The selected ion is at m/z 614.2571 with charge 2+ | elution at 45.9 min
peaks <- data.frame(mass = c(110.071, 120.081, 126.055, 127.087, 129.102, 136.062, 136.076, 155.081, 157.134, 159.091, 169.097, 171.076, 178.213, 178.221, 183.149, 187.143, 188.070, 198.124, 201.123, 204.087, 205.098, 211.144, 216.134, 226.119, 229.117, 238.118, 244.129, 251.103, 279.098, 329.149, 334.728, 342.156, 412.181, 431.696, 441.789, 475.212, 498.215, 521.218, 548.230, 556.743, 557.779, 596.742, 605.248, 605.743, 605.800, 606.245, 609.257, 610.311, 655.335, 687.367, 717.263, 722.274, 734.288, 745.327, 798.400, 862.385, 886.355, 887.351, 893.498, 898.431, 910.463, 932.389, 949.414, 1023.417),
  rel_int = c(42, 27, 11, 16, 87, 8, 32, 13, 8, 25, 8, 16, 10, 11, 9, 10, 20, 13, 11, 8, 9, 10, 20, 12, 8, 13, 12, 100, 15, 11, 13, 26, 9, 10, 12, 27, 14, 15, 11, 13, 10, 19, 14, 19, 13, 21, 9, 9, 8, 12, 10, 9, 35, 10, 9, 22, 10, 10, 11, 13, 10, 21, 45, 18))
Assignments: 110.071 = immonium H, 136.076 = immonium Y, 159.091 = immonium W, 198.124 = int SK-H2O, 205.098 = y1, 216.134 = int SK, 244.129 = int KD, 251.103 = a2, 279.098 = b2, 342.156 = y2, 431.696 = y6 2+, 475.212 = y7 2+, 548.230 = y8-NH3 2+, 556.743 = y8 2+, 605.248 = parent-H2O 2+, 605.743 = parent-NH3 2+, 606.245 = parent-NH3 2+ M+1, 609.257 = b5, 717.263 = y5-NH3, 734.288 = y5, 862.385 = y6, 886.355 = b7, 887.351 = b7 M+1, 932.389 = y7-NH3, 949.414 = y7, 1023.417 = b8
Top candidate: DYSKDYNHW, 99%
Elemental formula: C56H70N14O18
Theoretical neutral mass: 1226.4993 Da
Intensity explained: 53%
Protein: Carbamoyl-phosphate synthase [ammonia], mitochondrial (CPS1, P31327)
Residues: 135-143
Residues the ladder does not order: Y6-N7

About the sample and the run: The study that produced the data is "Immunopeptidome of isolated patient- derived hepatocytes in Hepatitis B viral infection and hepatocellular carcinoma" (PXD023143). Sample species: Homo sapiens. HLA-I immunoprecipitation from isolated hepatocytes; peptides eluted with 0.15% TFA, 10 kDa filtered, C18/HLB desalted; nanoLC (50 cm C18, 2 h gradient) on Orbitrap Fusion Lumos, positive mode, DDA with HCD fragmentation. Experimental condition: extract: HLA-I bound peptides (immunoprecipitation). Peptides analyzed as is, no protease digest. Tandem mass spectra were obtained on Orbitrap Fusion Lumos by means of HCD fragmentation.